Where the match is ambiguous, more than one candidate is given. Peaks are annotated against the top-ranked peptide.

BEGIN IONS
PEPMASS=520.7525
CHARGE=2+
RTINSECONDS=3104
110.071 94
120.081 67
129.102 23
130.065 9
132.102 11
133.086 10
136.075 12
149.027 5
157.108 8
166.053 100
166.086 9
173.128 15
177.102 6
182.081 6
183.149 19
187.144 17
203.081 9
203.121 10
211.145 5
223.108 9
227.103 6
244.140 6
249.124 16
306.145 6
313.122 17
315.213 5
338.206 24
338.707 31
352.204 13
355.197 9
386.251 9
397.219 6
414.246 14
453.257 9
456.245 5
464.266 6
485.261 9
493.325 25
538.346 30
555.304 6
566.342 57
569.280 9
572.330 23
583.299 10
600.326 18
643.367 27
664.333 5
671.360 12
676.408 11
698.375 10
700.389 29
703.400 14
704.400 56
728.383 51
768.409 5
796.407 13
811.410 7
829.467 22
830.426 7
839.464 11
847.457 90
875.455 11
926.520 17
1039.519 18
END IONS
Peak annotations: 120.081 imm(F), 166.053 y1, 244.140 b2, 249.124 y2-CH4SO, 306.145 y3-CH4SO, 313.122 y2, 315.213 a3, 386.251 a4, 397.219 b4-NH3, 414.246 b4, 572.330 a5, 583.299 b5-NH3, 600.326 b5, 643.367 a6, 671.360 b6, 700.389 a7, 728.383 b7, 847.457 a8, 875.455 b8
Assignment: RSVAWAGFM(+15.99)
Assignment confidence: near certain
Modified residues: oxidation on M9
Molecular formula: C47H69N13O12S
Precursor error: -0.5 ppm
Intensity explained: 42%
Bond coverage: 6 of 8
Organism: Homo sapiens
Measured neutral mass: 1039.490 Da
Order not shown by the fragments: R1-S2, V3-A4

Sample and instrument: Sample: Homo sapiens. Sample details: material: lung tumor tissue; clinical group: non-small cell lung carcinoma; extract: MHC class I immunoprecipitation (W6/32), eluted peptides. No protease was used to prepare these peptides. The instrument used was orbitrap.